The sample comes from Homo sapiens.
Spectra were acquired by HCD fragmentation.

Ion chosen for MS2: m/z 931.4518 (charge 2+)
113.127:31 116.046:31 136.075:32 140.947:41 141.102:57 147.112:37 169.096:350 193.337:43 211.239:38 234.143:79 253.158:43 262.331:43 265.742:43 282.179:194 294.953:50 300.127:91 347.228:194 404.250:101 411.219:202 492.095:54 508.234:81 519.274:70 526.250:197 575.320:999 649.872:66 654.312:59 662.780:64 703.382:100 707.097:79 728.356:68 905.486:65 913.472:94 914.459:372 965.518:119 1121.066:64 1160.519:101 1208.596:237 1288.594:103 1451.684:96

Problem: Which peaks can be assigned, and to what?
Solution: 575.320 -> y5 | 169.096 -> b2 | 1208.596 -> y11 | 411.219 -> b4 | 526.250 -> b5 | 282.179 -> b3 | 347.228 -> y3 | 965.518 -> y8 | 703.382 -> y6 | 1451.684 -> y13 | 508.234 -> b5-H2O | 234.143 -> y2 | 654.312 -> b6 | 141.102 -> a2 | 147.112 -> y1 | 136.075 -> immonium Y

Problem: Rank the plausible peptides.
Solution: {"PAIEDQGGEYVQPMLSK": "high"}

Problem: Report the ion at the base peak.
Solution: Ion: y5. m/z: 575.320. Corresponds to the last 5 residues (PMLSK), charge 1+.